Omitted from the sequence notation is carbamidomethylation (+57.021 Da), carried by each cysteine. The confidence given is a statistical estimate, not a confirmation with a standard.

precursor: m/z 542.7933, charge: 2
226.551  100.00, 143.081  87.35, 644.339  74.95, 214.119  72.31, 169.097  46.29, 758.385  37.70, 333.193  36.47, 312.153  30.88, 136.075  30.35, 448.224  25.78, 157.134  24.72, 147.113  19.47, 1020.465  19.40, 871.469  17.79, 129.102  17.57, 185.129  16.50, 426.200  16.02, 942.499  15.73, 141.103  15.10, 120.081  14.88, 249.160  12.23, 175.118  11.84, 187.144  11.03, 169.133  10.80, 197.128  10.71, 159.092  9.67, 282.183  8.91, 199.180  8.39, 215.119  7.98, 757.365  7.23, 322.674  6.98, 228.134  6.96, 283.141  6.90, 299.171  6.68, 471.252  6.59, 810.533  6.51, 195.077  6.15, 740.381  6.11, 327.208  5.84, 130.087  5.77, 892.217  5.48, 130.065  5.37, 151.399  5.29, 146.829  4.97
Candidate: AAALNPVDWK
How sure: confident, 99%
Modified residues: none
Precursor error: +0.7 ppm
Backbone bonds with an ion: 7 of 9
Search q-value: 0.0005
Peptide ends: one end was not made by the enzyme
Stretches of unproven order: P6-V7
Fragment ions: y1-H2O at 129.102, y1-NH3 at 130.087, b2 at 143.081, y1 at 147.113, internal AL-CO at 157.134, immonium W at 159.092, internal PV-CO at 169.133, internal AL at 185.129, internal PV at 197.128, b3 at 214.119, internal LN at 228.134, internal ALN at 299.171, internal PVD at 312.153, y5 2+ at 322.674, y2 at 333.193, internal NPVD at 426.200, y3 at 448.224, y5 at 644.339, y6-H2O at 740.381, y6 at 758.385, y7 at 871.469, y8 at 942.499

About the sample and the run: This one is from Fomitopsis pinicola. Digestion protease: trypsin. Tandem mass spectra were obtained on Orbitrap Exploris 480.